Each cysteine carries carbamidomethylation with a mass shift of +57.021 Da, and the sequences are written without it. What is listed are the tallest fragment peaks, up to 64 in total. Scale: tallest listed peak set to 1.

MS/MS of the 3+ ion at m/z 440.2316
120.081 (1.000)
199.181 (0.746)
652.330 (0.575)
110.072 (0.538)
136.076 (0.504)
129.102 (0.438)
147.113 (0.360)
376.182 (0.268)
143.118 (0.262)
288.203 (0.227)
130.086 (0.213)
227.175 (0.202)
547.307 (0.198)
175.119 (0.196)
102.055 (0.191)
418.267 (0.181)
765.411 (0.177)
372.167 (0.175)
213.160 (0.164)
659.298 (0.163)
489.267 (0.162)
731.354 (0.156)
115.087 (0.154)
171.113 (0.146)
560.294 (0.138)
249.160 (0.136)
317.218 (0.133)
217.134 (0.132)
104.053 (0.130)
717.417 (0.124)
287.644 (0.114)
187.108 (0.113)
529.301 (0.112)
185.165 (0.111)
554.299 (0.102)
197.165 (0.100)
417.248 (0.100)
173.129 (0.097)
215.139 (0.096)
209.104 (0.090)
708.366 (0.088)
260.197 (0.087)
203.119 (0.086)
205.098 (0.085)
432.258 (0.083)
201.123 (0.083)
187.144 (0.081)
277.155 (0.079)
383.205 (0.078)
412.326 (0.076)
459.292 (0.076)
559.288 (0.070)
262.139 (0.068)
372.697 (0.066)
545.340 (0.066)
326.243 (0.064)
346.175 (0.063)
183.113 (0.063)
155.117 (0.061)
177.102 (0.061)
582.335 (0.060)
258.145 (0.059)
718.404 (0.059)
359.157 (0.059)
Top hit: YAHMVGLETGLK
Probability: 99%
Mods: none | Elemental formula: C59H95N15O17S | Calculated monoisotopic mass: 1317.6751 Da | Error: -1.6 ppm | Bond coverage: 8 of 11 | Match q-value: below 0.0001 | Protein match: Glutamate dehydrogenase (NEMVEDRAFT_v1g243194, A7S6F3) | Residues: 272-283 | Organism: Nematostella vectensis | Measured neutral mass: 1317.673 Da | Residues whose order the peaks leave open: Y1-H3, M4-V5
Annotation: 110.072 [H immonium] | 136.076 [Y immonium] | 129.102 [y1-H2O+] | 147.113 [y1+] | 130.086 [y1-NH3+] | 547.307 [y5+] | 102.055 [E immonium] | 418.267 [y4+] | 372.167 [b3+] | 659.298 [b6+] | 317.218 [y3+] | 104.053 [M immonium] | 717.417 [y7+] | 529.301 [y5-H2O+] | 260.197 [y2+] | 201.123 [y4-NH3++]

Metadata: Sample organism: Nematostella vectensis. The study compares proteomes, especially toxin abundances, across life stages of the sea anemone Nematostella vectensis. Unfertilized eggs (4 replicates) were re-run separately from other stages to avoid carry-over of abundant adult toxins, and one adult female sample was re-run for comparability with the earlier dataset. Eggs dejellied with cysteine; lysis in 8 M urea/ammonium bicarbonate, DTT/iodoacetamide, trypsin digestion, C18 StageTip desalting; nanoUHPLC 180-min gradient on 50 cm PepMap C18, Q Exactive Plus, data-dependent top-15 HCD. The protease here was trypsin. Ions fragmented via HCD.